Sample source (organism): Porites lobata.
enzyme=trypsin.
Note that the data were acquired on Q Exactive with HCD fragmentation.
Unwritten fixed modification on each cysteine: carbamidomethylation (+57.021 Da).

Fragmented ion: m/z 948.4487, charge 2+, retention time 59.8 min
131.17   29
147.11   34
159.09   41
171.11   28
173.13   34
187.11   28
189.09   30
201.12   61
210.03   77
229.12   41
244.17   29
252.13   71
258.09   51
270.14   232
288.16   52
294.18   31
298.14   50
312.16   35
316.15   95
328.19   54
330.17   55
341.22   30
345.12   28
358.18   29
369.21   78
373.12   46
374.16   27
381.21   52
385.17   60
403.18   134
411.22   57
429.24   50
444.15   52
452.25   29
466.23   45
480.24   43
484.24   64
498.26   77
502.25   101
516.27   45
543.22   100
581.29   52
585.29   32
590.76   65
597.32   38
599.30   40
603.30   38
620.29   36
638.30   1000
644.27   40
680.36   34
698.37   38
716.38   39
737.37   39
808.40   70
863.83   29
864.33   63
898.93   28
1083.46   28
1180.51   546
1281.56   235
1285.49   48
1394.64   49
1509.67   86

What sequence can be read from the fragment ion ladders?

The neutral mass is 1894.883 Da for the 2+ precursor at m/z 948.4487.

y ions, from the C-terminus, starting at water plus a proton (19.018):
y1 147.11: +128.09 = K
y2 294.18: +147.07 = F
y3 381.21: +87.03 = S
y5 638.30: +257.09 = possibly C(+57.02) + P, or E + Q (order not shown)
y6 737.37: +99.07 = V
y7 808.40: +71.03 = A
y9 1083.46: +275.06 = possibly C(+57.02) + D (order not shown)
y10 1180.51: +97.05 = P
y11 1281.56: +101.05 = T
y12 1394.64: +113.08 = L/I
y13 1509.67: +115.03 = D
Going from the last y ion to the whole peptide (MH+): 386.22 = a stretch that the mass alone does not identify

b series | from N-terminus | start H+ (1.007):
b2 187.11: +186.10 = possibly S + V (order not shown)
b3 288.16: +101.05 = T
b5 502.25: +214.09 = possibly D + V (order not shown)
b7 716.38: +214.13 = possibly L/I + T (order not shown)

The complement of y 1509.67 lies 99.07 from b 288.16: V

These singly charged ions give only part of the sequence: <186.10>TVDLTP<275.06>AV<257.09>SFK. Read L as L or I.

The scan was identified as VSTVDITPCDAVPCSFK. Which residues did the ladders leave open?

The gap of 186.10 is VS, calculated 186.100.
The gap of 275.06 is C[Carbamidomethyl]D, calculated 275.058.
The gap of 257.09 is PC[Carbamidomethyl], calculated 257.083.
The whole peptide comes to 1894.880 Da, against 1894.883 measured.

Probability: 0.99
Labelled peaks: y1 = 147.11, y2 = 294.18, y3 = 381.21, y5 = 638.30, y6 = 737.37, y7 = 808.40, y9 = 1083.46, y10 = 1180.51, y10++ = 590.76, y11 = 1281.56, y12 = 1394.64, y13 = 1509.67, b2 = 187.11, b3 = 288.16, b5 = 502.25, b7 = 716.38, y5-H2O = 620.29, b3-H2O = 270.14, b4-H2O = 369.21, b5-H2O = 484.24, b6-H2O = 597.32, b7-H2O = 698.37, internal AV = 171.11, internal TV-CO = 173.13, internal ST = 189.09, internal TV = 201.12, internal DI = 229.12, internal PC = 258.09, internal TVD-H2O = 298.14, internal DIT-H2O = 312.16, internal TVD = 316.15, internal VDI = 328.19, internal DIT = 330.17, internal PCS = 345.12, internal PCD = 373.12, internal STVD = 403.18, internal TVDI = 429.24, internal PCDA = 444.15, internal PCDAV = 543.22